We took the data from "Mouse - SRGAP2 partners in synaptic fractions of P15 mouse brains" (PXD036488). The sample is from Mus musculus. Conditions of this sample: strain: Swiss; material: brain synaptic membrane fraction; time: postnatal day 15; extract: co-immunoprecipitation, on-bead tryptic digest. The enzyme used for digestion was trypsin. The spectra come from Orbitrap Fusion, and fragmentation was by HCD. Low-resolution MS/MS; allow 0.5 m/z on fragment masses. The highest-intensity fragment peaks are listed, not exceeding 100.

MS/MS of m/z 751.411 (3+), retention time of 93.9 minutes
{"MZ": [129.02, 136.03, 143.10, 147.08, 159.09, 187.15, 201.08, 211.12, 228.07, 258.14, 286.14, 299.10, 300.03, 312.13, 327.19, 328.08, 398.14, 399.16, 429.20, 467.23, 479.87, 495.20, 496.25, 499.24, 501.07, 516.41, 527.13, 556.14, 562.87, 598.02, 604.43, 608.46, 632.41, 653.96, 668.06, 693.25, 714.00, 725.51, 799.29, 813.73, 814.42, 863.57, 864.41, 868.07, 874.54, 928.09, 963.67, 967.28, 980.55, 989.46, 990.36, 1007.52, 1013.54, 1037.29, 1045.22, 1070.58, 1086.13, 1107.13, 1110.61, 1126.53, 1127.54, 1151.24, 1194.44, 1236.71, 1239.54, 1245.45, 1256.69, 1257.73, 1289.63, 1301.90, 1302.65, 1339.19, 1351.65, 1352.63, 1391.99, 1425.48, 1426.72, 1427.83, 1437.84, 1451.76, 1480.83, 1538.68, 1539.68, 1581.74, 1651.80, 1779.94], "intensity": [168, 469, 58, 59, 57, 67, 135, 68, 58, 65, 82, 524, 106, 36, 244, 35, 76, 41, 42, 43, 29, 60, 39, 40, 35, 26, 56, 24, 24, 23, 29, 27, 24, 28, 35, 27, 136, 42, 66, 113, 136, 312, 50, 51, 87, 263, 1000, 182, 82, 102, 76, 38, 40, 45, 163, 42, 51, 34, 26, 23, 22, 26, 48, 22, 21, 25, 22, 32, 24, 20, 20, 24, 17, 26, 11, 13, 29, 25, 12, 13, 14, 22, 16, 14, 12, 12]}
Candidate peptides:
  YYAEVEAGIEDLRELLLKK, probability 0.99
PTMs: none | Chemical formula: C103H166N24O32 | Calculated mass: 2251.2100 Da | Share of listed intensity explained: 60% | From protein: Exocyst complex component 2 (Exoc2, Q9D4H1) | Location: 324-342 | Organism: Mus musculus | Measured neutral mass: 2251.211 Da
What each peak is: 129.02 is y1-H2O | 136.03 is imm(Y) | 147.08 is y1 | 258.14 is y2-NH3 | 299.10 is a2 | 327.19 is b2 | 398.14 is b3 | 527.13 is b4 | 714.00 is y12^2 | 725.51 is y6-H2O | 814.42 is y14^2 | 863.57 is y15^2 | 928.09 is y16^2 | 963.67 is y17^2 | 980.55 is b17-H2O^2 | 989.46 is b17^2 | 1045.22 is y18^2 | 1256.69 is y10 | 1426.72 is y12 | 1427.83 is y12 13C